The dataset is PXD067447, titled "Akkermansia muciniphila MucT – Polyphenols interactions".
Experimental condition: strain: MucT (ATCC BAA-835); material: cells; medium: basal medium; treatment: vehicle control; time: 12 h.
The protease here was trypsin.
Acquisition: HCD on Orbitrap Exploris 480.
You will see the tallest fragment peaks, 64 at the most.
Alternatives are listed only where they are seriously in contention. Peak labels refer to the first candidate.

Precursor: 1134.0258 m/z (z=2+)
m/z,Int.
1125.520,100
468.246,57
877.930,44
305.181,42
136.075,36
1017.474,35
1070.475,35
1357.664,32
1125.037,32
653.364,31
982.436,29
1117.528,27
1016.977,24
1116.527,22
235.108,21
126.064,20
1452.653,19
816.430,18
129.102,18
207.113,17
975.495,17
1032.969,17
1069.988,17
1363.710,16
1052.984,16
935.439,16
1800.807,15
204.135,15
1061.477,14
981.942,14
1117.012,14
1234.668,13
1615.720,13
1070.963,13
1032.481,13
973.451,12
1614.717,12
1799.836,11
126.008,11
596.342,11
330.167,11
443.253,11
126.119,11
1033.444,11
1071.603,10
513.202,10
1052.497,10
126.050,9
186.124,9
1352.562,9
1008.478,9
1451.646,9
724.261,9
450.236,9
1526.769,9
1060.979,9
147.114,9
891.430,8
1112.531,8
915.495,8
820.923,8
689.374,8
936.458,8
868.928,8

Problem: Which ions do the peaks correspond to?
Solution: 147.114 = y1; 204.135 = y2; 305.181 = y3; 468.246 = y4; 596.342 = y5; 653.364 = y6; 816.430 = y7; 915.495 = y8; 1071.603 = y9; 1234.668 = y10; 1363.710 = y11; 1526.769 = y12; 820.923 = y13++; 877.930 = y14++; 935.439 = y15++; 1016.977 = y16++; 1052.497 = y17++; 235.108 = b2; 513.202 = b4; 1352.562 = b10; 1451.646 = b11; 1614.717 = b12; 1799.836 = b14; 981.942 = b15++; 1032.481 = b16++; 1060.979 = b17++; 129.102 = y1-H2O; 186.124 = y2-H2O; 450.236 = y4-H2O; 868.928 = y14-H2O++; 1008.478 = y16-NH3++; 724.261 = b6-NH3; 207.113 = a2; 1125.037 = p-H2O++; 1125.520 = p-NH3++; 136.075 = imm Y; 982.436 = b15++ isotope; 1017.474 = y16++ isotope; 1061.477 = b17++ isotope; 1615.720 = b12 isotope

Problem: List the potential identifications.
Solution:
  YAYDNNYEYRVYGKYTGK: 0.99

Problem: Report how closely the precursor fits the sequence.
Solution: The calculated m/z equals 1134.0238; accordingly, the error equals +1.7 ppm.

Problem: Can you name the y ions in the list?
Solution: y1, y2, y3, y4, y5, y6, y7, y8, y9, y10, y11, y12, y13, y14, y15, y16 and y17.

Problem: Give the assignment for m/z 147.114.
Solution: Assignment for m/z 147.114: y1, i.e. the last residue (K), charge 1+.

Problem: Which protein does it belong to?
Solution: Lipoprotein (Amuc_0074, B2ULD0), residues 97 to 114.